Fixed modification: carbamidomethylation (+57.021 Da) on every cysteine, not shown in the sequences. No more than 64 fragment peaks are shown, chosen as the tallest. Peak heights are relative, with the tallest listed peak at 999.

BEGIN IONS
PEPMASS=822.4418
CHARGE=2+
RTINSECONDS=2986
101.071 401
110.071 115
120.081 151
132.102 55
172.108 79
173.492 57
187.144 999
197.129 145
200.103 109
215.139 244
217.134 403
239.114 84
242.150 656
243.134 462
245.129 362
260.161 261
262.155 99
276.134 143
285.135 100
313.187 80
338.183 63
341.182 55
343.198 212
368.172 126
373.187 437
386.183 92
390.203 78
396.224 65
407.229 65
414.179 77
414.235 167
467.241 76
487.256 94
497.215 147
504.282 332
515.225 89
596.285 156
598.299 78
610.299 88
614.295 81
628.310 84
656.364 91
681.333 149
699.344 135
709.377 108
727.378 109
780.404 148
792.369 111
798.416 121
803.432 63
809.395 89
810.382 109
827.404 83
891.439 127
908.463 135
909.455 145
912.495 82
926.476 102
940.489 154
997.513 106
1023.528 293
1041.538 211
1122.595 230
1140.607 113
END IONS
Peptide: TLQALEFHTVPFQL
Estimated confidence: 99%
Could also be: none in contention
Modifications: none
Molecular formula: C78H118N18O21
Precursor error: -1.7 ppm
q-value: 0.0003
Neutral mass: 1642.869 Da
Peptide ends: one end was not made by the enzyme
Residues the ladder does not order: T1-L2, L5-E6
Labelled peaks:
101.071 imm. Q
110.071 imm. H
120.081 imm. F
132.102 y1
172.108 internal QA-28
187.144 a2
197.129 b2-18
200.103 internal QA
215.139 b2
217.134 internal PF-28
239.114 internal HT
242.150 y2-18
243.134 y2-17
245.129 internal PF
260.161 y2
276.134 internal FQ
285.135 internal FH
313.187 internal LQA
338.183 internal HTV
343.198 b3
368.172 internal FHT-18
373.187 internal PFQ
386.183 internal FHT
390.203 y3-17
396.224 b4-18
407.229 y3
414.179 internal EFH
414.235 b4
487.256 y4-17
504.282 y4
515.225 internal EFHT
656.364 b6
803.432 b7
912.495 a8
940.489 b8
1023.528 b9-18
1041.538 b9
1122.595 b10-18
1140.607 b10

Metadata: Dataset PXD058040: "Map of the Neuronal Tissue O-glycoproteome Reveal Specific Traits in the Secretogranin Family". Source organism: Homo sapiens. The sample was digested using trypsin. Data were collected with HCD fragmentation on Orbitrap Fusion.